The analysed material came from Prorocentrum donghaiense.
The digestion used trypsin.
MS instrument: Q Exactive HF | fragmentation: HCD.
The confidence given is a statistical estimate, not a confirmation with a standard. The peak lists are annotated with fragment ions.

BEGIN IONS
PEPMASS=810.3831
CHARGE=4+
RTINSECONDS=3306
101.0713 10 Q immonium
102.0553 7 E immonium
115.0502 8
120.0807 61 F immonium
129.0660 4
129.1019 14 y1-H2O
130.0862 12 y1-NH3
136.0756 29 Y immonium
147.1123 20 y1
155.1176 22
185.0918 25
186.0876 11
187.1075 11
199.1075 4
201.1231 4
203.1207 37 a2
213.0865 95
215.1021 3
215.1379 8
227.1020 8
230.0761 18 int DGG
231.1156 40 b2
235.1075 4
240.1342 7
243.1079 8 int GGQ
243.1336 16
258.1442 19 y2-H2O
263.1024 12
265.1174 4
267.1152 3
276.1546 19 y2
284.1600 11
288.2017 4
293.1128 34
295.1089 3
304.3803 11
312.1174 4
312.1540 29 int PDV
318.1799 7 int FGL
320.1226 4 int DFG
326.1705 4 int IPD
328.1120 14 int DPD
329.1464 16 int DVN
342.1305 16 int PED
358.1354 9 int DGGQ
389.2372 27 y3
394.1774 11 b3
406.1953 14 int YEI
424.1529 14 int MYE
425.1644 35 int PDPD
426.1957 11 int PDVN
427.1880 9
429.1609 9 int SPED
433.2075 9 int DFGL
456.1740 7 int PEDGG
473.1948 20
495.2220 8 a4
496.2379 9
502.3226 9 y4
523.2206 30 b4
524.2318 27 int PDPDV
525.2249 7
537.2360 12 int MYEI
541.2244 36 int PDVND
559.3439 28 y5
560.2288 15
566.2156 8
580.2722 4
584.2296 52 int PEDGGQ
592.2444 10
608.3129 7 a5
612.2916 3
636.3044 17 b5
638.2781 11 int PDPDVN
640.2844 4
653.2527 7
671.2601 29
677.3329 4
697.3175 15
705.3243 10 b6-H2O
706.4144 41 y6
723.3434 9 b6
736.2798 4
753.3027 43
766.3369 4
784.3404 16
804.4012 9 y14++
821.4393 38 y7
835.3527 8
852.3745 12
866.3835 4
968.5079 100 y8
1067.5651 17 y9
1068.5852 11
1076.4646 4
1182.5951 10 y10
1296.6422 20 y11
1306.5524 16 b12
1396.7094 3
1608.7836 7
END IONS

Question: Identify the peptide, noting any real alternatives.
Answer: VMYEISPEDGGQIPDPDVNDVFDFGLLEK (prob. 98%)

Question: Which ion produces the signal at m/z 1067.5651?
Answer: m/z 1067.5651 is identified as y9, representing the last 9 residues (VFDFGLLEK), charge 1+.

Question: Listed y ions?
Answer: y1, y2, y3, y4, y5, y6, y7, y8, y9, y10, y11 and y14.

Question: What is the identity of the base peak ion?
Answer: The ion y8 accounts for m/z 968.5079: the last 8 residues (FDFGLLEK), charge 1+.

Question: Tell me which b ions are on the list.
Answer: b2, b3, b4, b5, b6 and b12.